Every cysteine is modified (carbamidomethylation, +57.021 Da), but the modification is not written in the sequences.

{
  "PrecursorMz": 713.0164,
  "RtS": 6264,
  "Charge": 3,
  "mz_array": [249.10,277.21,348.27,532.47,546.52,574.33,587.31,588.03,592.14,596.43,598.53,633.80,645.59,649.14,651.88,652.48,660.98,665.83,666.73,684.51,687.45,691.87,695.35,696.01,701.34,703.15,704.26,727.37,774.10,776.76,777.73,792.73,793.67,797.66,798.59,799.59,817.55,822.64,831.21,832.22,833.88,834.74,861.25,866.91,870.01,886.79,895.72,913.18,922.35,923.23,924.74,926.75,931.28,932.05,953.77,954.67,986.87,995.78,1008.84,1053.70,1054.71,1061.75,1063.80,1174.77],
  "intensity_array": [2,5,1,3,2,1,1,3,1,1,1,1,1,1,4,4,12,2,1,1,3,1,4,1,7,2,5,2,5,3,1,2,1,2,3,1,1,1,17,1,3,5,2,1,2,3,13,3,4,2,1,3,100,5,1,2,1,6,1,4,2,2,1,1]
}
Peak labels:
727.37	y5
798.59	y6
926.75	y7
532.47	y8^2
660.98	y10^2
774.10	y12^2
831.21	y13^2
895.72	y14^2
931.28	y15^2
995.78	y16^2
277.21	b2
704.26	b6
687.45	b6-NH3
249.10	a2
799.59	y6+i
Best match: FEAENLIEQHQAENWLR[Label:13C(6)15N(4)] (0.99)
Error: +0.5 ppm | Bond coverage: 11 of 16 | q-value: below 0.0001 | Protein match: protein-serine/threonine phosphatase (NWMN_1129, A0A0H3K886) | Residues: 60-76

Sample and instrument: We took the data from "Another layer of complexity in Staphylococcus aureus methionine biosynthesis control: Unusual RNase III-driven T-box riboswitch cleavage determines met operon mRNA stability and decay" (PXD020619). This one is from Staphylococcus aureus subsp. aureus str. Newman. Proteolysis was carried out with trypsin. The fragments were produced by CID. Fragment m/z values are accurate only to about 0.5.